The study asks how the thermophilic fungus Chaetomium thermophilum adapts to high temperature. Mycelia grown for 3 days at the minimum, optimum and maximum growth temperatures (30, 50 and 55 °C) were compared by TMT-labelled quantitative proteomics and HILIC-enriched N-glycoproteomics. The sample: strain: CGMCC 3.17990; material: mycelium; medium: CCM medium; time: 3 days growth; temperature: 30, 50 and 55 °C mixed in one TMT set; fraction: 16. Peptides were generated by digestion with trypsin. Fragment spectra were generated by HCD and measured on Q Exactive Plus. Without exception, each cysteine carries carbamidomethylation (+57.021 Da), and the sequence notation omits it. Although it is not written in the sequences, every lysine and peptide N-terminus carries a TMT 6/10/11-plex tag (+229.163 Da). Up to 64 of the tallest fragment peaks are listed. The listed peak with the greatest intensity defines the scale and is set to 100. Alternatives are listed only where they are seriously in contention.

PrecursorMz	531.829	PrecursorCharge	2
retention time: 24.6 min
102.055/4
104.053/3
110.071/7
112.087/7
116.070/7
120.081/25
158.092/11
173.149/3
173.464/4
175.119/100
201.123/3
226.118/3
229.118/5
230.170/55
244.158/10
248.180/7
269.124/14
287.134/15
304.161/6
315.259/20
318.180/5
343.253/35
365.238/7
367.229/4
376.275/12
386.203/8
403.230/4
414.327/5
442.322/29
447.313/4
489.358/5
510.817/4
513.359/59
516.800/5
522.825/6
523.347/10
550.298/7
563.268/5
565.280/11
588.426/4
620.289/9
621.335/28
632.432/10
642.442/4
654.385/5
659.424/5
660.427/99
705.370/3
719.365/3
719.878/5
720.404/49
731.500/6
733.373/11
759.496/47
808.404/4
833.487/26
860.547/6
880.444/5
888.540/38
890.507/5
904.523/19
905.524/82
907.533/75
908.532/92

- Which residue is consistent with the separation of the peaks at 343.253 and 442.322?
  The two peaks differ by 99.069; this matches valine (V), residue mass 99.068.

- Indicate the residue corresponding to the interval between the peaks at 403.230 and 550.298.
  The residue matching the gap of 147.068 is phenylalanine (F), residue mass 147.068.

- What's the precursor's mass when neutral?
  Applying (m/z − 1.00728) × 2 yields 1061.643 Da.

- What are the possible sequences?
  LVAFVER
ID confidence: 99%
Runners-up: none

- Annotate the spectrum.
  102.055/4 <E immonium>
104.053/3 <none>
110.071/7 <none>
112.087/7 <R-NH3 immonium>
116.070/7 <none>
120.081/25 <F immonium>
158.092/11 <y1-NH3>
173.149/3 <none>
173.464/4 <none>
175.119/100 <y1>
201.123/3 <internal-VE-CO>
226.118/3 <none>
229.118/5 <internal-VE>
230.170/55 <cleaved tag>
244.158/10 <none>
248.180/7 <none>
269.124/14 <none>
287.134/15 <y2-NH3>
304.161/6 <y2>
315.259/20 <a1>
318.180/5 <internal-VAF>
343.253/35 <b1>
365.238/7 <none>
367.229/4 <none>
376.275/12 <none>
386.203/8 <y3-NH3>
403.230/4 <y3>
414.327/5 <a2>
442.322/29 <b2>
447.313/4 <none>
489.358/5 <none>
510.817/4 <none>
513.359/59 <b3>
516.800/5 <none>
522.825/6 <precursor-H2O++>
523.347/10 <none>
550.298/7 <y4>
563.268/5 <none>
565.280/11 <none>
588.426/4 <none>
620.289/9 <none>
621.335/28 <y5>
632.432/10 <a4>
642.442/4 <none>
654.385/5 <none>
659.424/5 <none>
660.427/99 <b4>
705.370/3 <none>
719.365/3 <none>
719.878/5 <none>
720.404/49 <y6>
731.500/6 <a5>
733.373/11 <none>
759.496/47 <b5>
808.404/4 <none>
833.487/26 <none>
860.547/6 <a6>
880.444/5 <none>
888.540/38 <b6>
890.507/5 <none>
904.523/19 <none>
905.524/82 <none>
907.533/75 <none>
908.532/92 <none>

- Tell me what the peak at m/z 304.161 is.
  m/z 304.161 = y2; the last 2 residues (ER), charge 1+.

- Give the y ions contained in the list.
  y1, y2, y3, y4, y5 and y6.

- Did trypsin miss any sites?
  No, none.